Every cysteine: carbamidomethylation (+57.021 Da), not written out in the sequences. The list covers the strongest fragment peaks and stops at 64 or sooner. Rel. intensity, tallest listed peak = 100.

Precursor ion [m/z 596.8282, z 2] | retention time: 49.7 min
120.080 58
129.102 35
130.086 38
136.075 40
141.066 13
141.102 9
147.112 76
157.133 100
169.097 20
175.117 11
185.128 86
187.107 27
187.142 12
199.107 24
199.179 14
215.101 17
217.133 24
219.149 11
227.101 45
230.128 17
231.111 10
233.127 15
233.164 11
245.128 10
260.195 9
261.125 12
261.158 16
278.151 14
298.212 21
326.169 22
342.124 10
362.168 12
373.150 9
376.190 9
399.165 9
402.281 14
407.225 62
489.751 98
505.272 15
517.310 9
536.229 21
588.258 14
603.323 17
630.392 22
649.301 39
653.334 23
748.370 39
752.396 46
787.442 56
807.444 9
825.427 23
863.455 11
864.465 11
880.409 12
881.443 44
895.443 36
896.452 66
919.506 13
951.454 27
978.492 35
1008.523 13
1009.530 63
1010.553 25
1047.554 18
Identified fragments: 175.117 (y1 +R), 376.190 (y3 +NS), 536.229 (y4 +C), 649.301 (y5 +I), 748.370 (y6 +V), 895.443 (y7 +F), 1008.523 (y8 +L), 185.128 (b2 +AL), 298.212 (b3 +L), 245.128 (y2-NH3), 157.133 (a2), 120.080 (imm F)
Sequences that fit:
#1 ALLFVICNSR | 99%
Molecular formula: C53H89N15O14S; Share of listed intensity explained: 25%; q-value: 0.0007; From protein: Integrator complex subunit 1 RPB2-binding domain-containing protein (ints-1, O01483); Organism: Caenorhabditis elegans; Order not shown by the fragments: A1-L2, N8-S9

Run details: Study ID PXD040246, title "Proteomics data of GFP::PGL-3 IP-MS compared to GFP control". Source species: Caenorhabditis elegans. The sample: material: embryos; treatment: heat stress (26 °C); extract: GFP-Trap immunoprecipitation. Digestion: trypsin. Instrument: Orbitrap Exploris 480; fragmentation: HCD.